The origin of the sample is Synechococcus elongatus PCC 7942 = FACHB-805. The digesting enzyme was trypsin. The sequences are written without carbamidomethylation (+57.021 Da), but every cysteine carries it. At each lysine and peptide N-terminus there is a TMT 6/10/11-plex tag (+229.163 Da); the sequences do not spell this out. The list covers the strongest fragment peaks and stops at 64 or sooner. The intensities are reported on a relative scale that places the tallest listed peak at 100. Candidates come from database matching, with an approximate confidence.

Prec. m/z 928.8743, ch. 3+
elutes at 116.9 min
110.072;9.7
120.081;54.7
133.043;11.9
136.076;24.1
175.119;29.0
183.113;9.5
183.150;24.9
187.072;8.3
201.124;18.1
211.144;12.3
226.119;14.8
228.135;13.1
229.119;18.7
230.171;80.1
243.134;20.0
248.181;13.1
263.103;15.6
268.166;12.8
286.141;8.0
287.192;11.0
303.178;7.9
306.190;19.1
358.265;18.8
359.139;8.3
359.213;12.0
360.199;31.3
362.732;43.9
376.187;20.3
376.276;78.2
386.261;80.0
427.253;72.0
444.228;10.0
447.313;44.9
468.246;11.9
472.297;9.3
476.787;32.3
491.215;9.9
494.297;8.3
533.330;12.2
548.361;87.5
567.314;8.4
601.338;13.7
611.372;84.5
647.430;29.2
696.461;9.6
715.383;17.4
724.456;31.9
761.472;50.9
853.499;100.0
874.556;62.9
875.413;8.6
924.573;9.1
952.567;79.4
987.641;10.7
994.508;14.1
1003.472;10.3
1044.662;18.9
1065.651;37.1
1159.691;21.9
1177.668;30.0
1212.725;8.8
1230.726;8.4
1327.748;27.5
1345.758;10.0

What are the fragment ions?
376.276: y1 +K, 447.313: y2 +A, 548.361: y3 +T, 647.430: y4 +V, 761.472: y5 +N, 874.556: y6 +L, 987.641: y7 +I, 1044.662: y8 +G, 287.192: b1 +G, 386.261: b2 +V, 611.372: b4 +PQ, 724.456: b5 +I, 853.499: b6 +E, 952.567: b7 +V, 1065.651: b8 +I, 1212.725: b9 +F, 1327.748: b10 +D, 358.265: a2, 696.461: a5, 924.573: a7, 183.113: VT-H2O internal, 187.072: DA internal, 201.124: VT internal, 226.119: PQ internal, 228.135: LN internal, 229.119: EV internal, 243.134: IE internal, 263.103: FD internal, 376.187: IFD internal, 468.246: PQIE internal, 491.215: FDID internal, 567.314: PQIEV internal, 120.081: imm F, 230.171: whole tag

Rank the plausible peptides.
GVPQIEVIFDIDANGILNVTAK (confidence 99%)